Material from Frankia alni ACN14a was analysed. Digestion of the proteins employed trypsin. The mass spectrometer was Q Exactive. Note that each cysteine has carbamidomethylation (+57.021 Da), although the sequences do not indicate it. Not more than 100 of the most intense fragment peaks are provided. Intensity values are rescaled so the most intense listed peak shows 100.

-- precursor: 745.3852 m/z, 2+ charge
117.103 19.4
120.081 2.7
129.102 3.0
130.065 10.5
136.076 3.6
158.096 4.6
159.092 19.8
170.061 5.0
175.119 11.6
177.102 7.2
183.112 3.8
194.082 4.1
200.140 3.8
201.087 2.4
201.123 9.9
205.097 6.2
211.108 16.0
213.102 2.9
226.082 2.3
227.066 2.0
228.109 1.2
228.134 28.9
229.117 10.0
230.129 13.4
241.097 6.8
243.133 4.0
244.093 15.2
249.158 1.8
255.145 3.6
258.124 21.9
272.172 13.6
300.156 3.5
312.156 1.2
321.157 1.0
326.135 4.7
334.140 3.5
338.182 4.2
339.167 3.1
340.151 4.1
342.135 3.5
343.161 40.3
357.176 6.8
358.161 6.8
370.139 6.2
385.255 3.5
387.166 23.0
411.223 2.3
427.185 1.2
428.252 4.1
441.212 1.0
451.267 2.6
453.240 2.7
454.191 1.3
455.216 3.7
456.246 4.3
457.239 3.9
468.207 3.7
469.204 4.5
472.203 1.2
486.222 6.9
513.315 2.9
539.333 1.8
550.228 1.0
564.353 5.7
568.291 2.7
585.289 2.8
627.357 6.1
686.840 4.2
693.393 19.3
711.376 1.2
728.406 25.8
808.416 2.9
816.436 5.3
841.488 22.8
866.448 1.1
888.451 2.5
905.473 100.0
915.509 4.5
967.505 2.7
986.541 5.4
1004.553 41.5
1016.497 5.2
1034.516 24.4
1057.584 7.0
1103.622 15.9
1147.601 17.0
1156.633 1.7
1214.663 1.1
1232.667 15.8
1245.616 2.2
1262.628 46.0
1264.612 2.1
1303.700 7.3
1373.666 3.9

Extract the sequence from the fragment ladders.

Charge 2+ and m/z 745.3852 put the neutral mass of the precursor at 1488.756 Da.

Reading from the C-terminal end, the y series starts at water plus a proton (19.018):
y1 175.119: +156.101 = R
y2 338.182: +163.063 = Y
y3 451.267: +113.085 = L/I
y4 564.353: +113.086 = L/I
y5 693.393: +129.040 = E
y6 808.416: +115.023 = D
y7 905.473: +97.057 = P
y8 1034.516: +129.043 = E
y9 1147.601: +113.085 = L/I
y10 1262.628: +115.027 = D
From the final y ion to the full peptide (MH+): 227.14 = possibly A + R, or L/I + N, or Q + V (order not shown)

With a proton (1.007) as the starting point, the b ladder from the N-terminus reads:
b2 228.134: +227.127 = possibly A + R, or L/I + N, or Q + V (order not shown)
b3 343.161: +115.027 = D
b4 456.246: +113.085 = L/I
b5 585.289: +129.043 = E

What the steps support is <gap 227.127>DLEPDELLYR; they leave the rest open. Mass does not tell L from I, so L stands for either.

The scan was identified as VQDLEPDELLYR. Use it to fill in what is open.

The gap of 227.127 is VQ, calculated 227.127.
Peptide mass: 1488.746 Da (calculated).

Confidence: 90%
Explained peaks: y1 at 175.119 | y2 at 338.182 | y3 at 451.267 | y4 at 564.353 | y5 at 693.393 | y6 at 808.416 | y7 at 905.473 | y7++ at 453.240 | y8 at 1034.516 | y9 at 1147.601 | y10 at 1262.628 | b2 at 228.134 | b3 at 343.161 | b4 at 456.246 | b5 at 585.289 | y2-NH3 at 321.157 | y7-NH3 at 888.451 | y8-H2O at 1016.497 | y11-NH3 at 1373.666 | y11-H2O++ at 686.840 | b2-NH3 at 211.108 | b3-NH3 at 326.135 | a2 at 200.140 | a4 at 428.252 | DL-CO internal at 201.123 | DL internal at 229.117 | LE internal at 243.133 | QD internal at 244.093 | DLE-H2O internal at 340.151 | QDL internal at 357.176 | DLE internal at 358.161 | DLEP internal at 455.216 | QDLE internal at 486.222 | imm(Y) at 136.076